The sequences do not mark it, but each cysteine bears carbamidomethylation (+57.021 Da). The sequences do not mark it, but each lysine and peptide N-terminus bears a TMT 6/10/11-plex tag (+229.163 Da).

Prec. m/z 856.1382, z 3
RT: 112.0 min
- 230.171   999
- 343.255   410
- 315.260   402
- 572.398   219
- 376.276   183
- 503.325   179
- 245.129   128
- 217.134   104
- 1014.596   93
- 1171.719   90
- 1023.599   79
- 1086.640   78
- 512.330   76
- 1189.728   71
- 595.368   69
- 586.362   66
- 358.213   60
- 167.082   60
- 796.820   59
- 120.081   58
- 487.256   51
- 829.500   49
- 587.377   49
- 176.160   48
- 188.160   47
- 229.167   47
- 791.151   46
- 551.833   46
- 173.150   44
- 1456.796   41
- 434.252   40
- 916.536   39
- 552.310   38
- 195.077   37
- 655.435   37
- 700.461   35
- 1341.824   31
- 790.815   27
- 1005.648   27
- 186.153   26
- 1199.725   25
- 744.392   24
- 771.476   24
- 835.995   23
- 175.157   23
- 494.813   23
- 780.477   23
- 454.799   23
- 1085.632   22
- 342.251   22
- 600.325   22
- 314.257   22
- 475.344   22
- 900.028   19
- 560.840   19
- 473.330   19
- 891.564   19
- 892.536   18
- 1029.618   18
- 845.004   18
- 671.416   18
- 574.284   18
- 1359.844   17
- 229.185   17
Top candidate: IPFLESLGLPS(+79.97)PPRT(+79.97)PVK 98%
PTMs: phosphorylation on S11 and phosphorylation on T15
Elemental formula: C108[13C]8H192N24[15N]2O34P2
Precursor mass error: +5.8 ppm
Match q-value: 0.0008
Protein match: Anion exchange protein (Slc4a4, E9Q8N8)
Protein positions: 1050-1067
Order taken from the database: P2-F3, P10-S11, P12-T15
Ion assignments:
120.081  Imm-F
230.171  whole tag
315.260  a(1)
343.255  b(1)
358.213  internal-PFL
376.276  y(1)
454.799  y(6)-H3PO4²⁺
475.344  y(2)
487.256  internal-PFLE
503.325  y(7)-H3PO4²⁺
552.310  y(7)²⁺
572.398  y(3)
574.284  internal-PFLES
587.377  b(3)
655.435  y(4)-H3PO4
700.461  b(4)
829.500  b(5)
916.536  b(6)
1005.648  y(7)-H3PO4
1029.618  b(7)
1086.640  b(8)
1199.725  b(9)

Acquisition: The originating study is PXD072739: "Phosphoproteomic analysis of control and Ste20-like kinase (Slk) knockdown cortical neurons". The sample originates from Mus musculus. The study asks which phosphorylation sites in mouse cortical neurons depend on the kinase SLK. Cultured neurons were transduced with control or shRNA against Slk lentivirus (5 replicates each), TMT10plex-labelled, combined, phospho-enriched and fractionated, so each run holds all conditions mixed. Digestion of the proteins employed trypsin. The peptide ions were fragmented by HCD; the mass spectrometer was Q Exactive.